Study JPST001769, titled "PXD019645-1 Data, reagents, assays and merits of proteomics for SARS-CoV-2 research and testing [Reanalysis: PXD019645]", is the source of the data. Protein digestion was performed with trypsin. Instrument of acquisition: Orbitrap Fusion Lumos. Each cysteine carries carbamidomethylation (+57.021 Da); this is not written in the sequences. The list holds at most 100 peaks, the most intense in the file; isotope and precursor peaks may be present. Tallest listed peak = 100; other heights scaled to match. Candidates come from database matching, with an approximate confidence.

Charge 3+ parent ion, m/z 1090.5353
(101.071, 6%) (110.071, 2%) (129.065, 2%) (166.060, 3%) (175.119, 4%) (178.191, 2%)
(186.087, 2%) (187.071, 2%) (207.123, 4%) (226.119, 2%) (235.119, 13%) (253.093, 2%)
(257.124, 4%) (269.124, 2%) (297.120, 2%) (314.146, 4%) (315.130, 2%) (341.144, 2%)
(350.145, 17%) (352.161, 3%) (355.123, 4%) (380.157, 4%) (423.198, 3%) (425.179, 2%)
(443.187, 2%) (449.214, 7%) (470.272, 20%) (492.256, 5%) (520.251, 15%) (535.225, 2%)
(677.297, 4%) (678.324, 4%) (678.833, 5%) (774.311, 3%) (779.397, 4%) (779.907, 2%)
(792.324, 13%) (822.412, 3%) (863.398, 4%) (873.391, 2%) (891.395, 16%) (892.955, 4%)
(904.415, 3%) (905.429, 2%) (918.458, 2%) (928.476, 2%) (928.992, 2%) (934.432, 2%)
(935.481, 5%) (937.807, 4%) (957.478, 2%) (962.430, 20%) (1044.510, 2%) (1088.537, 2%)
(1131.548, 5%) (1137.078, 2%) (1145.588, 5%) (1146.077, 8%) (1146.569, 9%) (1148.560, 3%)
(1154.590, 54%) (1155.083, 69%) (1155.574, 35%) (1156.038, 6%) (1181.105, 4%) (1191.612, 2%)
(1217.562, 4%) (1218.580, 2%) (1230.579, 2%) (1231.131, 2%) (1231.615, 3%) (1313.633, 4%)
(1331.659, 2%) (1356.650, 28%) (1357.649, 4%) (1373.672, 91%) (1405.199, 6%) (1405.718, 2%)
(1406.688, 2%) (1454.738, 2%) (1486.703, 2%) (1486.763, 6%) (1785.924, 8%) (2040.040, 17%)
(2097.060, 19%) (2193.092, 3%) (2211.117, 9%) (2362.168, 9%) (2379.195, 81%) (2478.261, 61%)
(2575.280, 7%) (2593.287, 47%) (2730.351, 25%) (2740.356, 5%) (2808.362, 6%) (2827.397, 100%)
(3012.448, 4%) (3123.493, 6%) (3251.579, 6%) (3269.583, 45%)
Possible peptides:
1. GAQGEPHDVAPNGPSAGGLAIPQSSSSSSRPPTR (confidence 99%)
Modified residues: none | Calculated monoisotopic mass: 3268.5821 Da | Explained intensity: 85% | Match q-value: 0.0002 | Neutral mass: 3268.584 Da | Stretches of unproven order: G1-A2, P14-S15, G17-L19, P22-Q23, S24-R30, P31-T33
Matched peaks: 2827.397 (y29) | 1373.672 (y13) | 2379.195 (y25) | 1155.083 (y24^2+i) | 2478.261 (y26) | 1154.590 (y24^2) | 2593.287 (y27) | 3269.583 (prec) | 1356.650 (y13-17) | 2730.351 (y28) | 962.430 (b10) | 470.272 (y4) | 2097.060 (y22) | 2040.040 (y21) | 350.145 (int(PHD)) | 891.395 (b9) | 520.251 (int(PHDVA)) | 792.324 (b8) | 235.119 (int(PH)) | 2211.117 (y23) | 2362.168 (y25-17) | 1146.569 (y24-17^2+i) | 1146.077 (y24-17^2) | 2575.280 (y27-18) | 449.214 (int(PHDV)) | 1486.763 (y14) | 3123.493 (y32-18) | 1405.199 (y29-18^2) | 101.071 (a2) | 678.833 (y13-17^2) | 1357.649 (y13-17+i) | 207.123 (int(PH-28)) | 863.398 (a9) | 175.119 (y1) | 1181.105 (y25-18^2) | 779.397 (y15^2) | 892.955 (y18^2) | 677.297 (b7) | 257.124 (b3) | 314.146 (b4) | 2193.092 (y23-18) | 423.198 (int(HDVA)) | 774.311 (b8-18) | 352.161 (int(HDV)) | 1148.560 (y11) | 928.476 (y19^2) | 110.071 (imm H) | 129.065 (b2) | 226.119 (int(PQ)) | 253.093 (int(HD)) | 957.478 (y9-17) | 1044.510 (y10-17) | 186.087 (int(QG)) | 443.187 (b5) | 425.179 (b5-18) | 315.130 (int(QGE)) | 269.124 (int(PNG)) | 934.432 (a10) | 1231.131 (y26-17^2) | 297.120 (b4-17) | 187.071 (int(GE))